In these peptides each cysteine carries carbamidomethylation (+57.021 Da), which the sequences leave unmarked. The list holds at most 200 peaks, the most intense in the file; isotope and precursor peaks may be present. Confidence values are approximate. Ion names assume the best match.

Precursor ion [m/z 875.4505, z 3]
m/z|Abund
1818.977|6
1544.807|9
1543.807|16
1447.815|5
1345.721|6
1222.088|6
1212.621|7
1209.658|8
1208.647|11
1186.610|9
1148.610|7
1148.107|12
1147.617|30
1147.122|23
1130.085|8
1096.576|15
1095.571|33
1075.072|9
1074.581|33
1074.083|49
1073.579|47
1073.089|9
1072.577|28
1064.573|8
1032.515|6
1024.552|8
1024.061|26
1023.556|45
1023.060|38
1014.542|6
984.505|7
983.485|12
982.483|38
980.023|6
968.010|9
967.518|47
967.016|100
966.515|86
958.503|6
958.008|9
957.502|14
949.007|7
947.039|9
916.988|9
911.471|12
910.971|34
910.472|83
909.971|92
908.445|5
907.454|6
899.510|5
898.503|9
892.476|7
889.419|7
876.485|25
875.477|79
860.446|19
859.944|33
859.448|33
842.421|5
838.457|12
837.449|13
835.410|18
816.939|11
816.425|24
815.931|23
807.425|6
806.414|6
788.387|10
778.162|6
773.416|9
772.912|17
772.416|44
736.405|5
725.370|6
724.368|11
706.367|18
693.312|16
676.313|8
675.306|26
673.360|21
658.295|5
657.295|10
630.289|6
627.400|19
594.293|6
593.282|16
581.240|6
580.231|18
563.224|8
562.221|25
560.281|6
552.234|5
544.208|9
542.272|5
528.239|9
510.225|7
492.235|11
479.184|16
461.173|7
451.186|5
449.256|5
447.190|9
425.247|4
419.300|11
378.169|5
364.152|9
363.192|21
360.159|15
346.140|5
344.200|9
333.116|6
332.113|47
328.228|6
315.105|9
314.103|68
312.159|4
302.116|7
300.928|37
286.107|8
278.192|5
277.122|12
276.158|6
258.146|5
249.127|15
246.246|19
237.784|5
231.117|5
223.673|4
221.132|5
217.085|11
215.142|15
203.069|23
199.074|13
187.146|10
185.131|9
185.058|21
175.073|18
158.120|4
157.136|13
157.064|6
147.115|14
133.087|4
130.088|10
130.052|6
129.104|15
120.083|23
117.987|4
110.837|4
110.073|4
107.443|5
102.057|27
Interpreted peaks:
imm E 102.057
imm H 110.073
imm F 120.083
y1-H2O 129.104
y1-NH3 130.088
y1 147.115
a2 175.073
b2-H2O 185.058
internal TL-CO 187.146
internal SE-H2O 199.074
b2 203.069
internal TL 215.142
internal SE 217.085
internal FT-CO 221.132
internal FT-H2O 231.117
internal FT 249.127
y2-H2O 258.146
y2 276.158
internal EF 277.122
b3-H2O 314.103
b3-H2O isotope 315.105
internal TLL 328.228
b3 332.113
b3 isotope 333.116
internal EFT-H2O 360.159
y3 363.192
internal SEF 364.152
internal EFT 378.169
internal PTHL 449.256
a4 451.186
b4-H2O 461.173
b4 479.184
y4 492.235
a5 552.234
b5-H2O 562.221
b5-H2O isotope 563.224
b5 580.231
y5 593.282
y11++ 673.360
b6-H2O 675.306
b6-H2O isotope 676.313
b6 693.312
y6 706.367
y13++ 772.416
y13++ isotope 772.912
y13++ 2nd isotope 773.416
b7-H2O 788.387
b7 806.414
y14-NH3++ 807.425
y14++ 815.931
y7 835.410
y15++ 859.448
y15++ isotope 859.944
y15++ 2nd isotope 860.446
b8 907.454
y16++ 909.971
y16++ isotope 910.472
y16++ 2nd isotope 910.971
y16++ 3rd isotope 911.471
y17-H2O++ 957.502
y17-H2O++ isotope 958.008
y17-H2O++ 2nd isotope 958.503
y17++ 966.515
y17++ isotope 967.016
y17++ 2nd isotope 967.518
y8 982.483
y8 isotope 983.485
y18-NH3++ 1014.542
y18++ 1023.060
y18++ isotope 1023.556
y18++ 2nd isotope 1024.061
y19-H2O++ 1064.573
y19++ 1073.579
y19++ isotope 1074.083
y19++ 2nd isotope 1074.581
y9 1095.571
y9 isotope 1096.576
y20++ 1147.122
y20++ isotope 1147.617
y10 1208.647
y10 isotope 1209.658
y11 1345.721
y13 1543.807
y13 isotope 1544.807
Top hit: DSEFTLLTSSPTHLLFELTESEK
Confidence in the match: near certain
PTMs: none | Elemental formula: C117H182N26O42 | Mass error: +14.9 ppm | Share of listed intensity explained: 73% | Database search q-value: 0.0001 | Measured neutral mass: 2623.330 Da | Residues the ladder does not order: D1-S2, P11-T12

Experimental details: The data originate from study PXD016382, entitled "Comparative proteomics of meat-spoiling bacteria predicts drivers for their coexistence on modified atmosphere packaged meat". Sample details: material: bacterial cells; medium: meat simulation medium; time: exponential growth phase. Proteins were digested with trypsin. Instrument used: Q Exactive HF-X. Fragmentation used: HCD.